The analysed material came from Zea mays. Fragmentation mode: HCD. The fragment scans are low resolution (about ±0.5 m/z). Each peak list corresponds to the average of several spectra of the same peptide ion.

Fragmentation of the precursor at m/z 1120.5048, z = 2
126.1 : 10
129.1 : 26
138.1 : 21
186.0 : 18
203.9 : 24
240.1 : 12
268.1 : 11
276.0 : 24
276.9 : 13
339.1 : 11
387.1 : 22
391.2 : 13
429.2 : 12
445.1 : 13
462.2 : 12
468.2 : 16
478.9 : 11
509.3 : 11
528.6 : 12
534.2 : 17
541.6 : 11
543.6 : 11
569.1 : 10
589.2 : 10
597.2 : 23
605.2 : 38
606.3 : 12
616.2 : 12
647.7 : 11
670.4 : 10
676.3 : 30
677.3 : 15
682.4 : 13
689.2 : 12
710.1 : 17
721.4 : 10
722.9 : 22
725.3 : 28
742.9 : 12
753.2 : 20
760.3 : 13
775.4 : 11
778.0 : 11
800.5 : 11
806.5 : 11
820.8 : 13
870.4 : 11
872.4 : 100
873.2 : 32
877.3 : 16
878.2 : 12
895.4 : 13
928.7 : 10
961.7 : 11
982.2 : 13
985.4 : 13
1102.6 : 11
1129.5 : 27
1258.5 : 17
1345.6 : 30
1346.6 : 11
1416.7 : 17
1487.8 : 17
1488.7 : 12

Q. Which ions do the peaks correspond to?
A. 276.0 y2, 534.2 y4, 605.2 y5, 676.3 y6, 775.4 y7, 872.4 y8, 985.4 y9, 1129.5 y11, 1258.5 y12, 1345.6 y13, 1416.7 y14, 1487.8 y15, 186.0 b2, 462.2 b4, 753.2 b6, 895.4 b8, 982.2 b9, 387.1 y3-H2O, 445.1 b4-NH3, 877.3 b8-H2O, 725.3 a6, 606.3 y5 M+1, 677.3 y6 M+1, 873.2 y8 M+1, 1346.6 y13 M+1, 1488.7 y15 M+1

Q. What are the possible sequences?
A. ANEM(ox)QYAASEGSLPVAAEEKE - confident

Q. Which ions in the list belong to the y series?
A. y2, y4, y5, y6, y7, y8, y9, y11, y12, y13, y14 and y15.

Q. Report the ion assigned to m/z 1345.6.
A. m/z 1345.6, ion y13, the last 13 residues (SEGSLPVAAEEKE), charge 1+.

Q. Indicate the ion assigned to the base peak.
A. It is y8 at m/z 872.4: the last 8 residues (PVAAEEKE), charge 1+.